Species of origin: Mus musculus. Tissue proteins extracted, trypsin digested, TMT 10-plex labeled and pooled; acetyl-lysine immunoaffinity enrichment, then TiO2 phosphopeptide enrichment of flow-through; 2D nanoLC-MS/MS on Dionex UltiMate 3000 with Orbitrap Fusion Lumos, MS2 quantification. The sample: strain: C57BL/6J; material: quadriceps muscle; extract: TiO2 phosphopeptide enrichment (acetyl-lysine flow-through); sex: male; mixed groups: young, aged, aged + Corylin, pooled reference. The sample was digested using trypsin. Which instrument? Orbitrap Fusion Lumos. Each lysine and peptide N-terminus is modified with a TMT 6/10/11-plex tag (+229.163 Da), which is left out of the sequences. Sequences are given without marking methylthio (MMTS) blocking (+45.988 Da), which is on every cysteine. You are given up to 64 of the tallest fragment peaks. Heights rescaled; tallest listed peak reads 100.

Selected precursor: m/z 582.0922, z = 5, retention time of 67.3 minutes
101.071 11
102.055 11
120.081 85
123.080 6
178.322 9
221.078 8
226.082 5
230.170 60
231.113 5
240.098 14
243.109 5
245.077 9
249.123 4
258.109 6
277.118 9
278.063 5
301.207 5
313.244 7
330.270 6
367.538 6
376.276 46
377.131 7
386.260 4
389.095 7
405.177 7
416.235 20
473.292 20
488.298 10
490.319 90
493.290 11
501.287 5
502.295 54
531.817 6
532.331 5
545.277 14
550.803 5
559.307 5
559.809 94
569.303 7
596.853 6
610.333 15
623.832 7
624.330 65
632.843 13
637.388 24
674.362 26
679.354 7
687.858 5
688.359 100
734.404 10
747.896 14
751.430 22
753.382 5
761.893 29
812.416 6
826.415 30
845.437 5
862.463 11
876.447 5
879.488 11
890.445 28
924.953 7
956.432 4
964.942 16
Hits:
#1 ADETKDEQFEQCVQNFNK 99%
Monoisotopic mass: 2905.4195 Da
Precursor error: +1.8 ppm
Share of listed intensity explained: 82%
Bond coverage: 16 of 17
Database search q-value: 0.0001
Taxon: Mus musculus
Observed mass: 2905.425 Da
Order not shown by the fragments: T4-K5
Annotation:
m/z 376.276: y1
m/z 490.319: y2
m/z 637.388: y3
m/z 751.430: y4
m/z 879.488: y5
m/z 301.207: b1
m/z 416.235: b2
m/z 545.277: b3
m/z 502.295: b5^2+
m/z 559.809: b6^2+
m/z 624.330: b7^2+
m/z 688.359: b8^2+
m/z 761.893: b9^2+
m/z 826.415: b10^2+
m/z 890.445: b11^2+
m/z 964.942: b12^2+
m/z 473.292: y2-17
m/z 734.404: y4-17
m/z 862.463: y5-17
m/z 493.290: b5-18^2+
m/z 550.803: b6-18^2+
m/z 679.354: b8-18^2+
m/z 753.382: b9-17^2+
m/z 956.432: b12-17^2+
m/z 240.098: int. EQ-18
m/z 243.109: int. QN
m/z 245.077: int. DE
m/z 249.123: int. FE-28
m/z 258.109: int. EQ
m/z 277.118: int. FE
m/z 278.063: int. QC
m/z 377.131: int. QCV
m/z 405.177: int. EQF
m/z 101.071: Q immonium
m/z 102.055: E immonium
m/z 120.081: F immonium
m/z 230.170: tag ion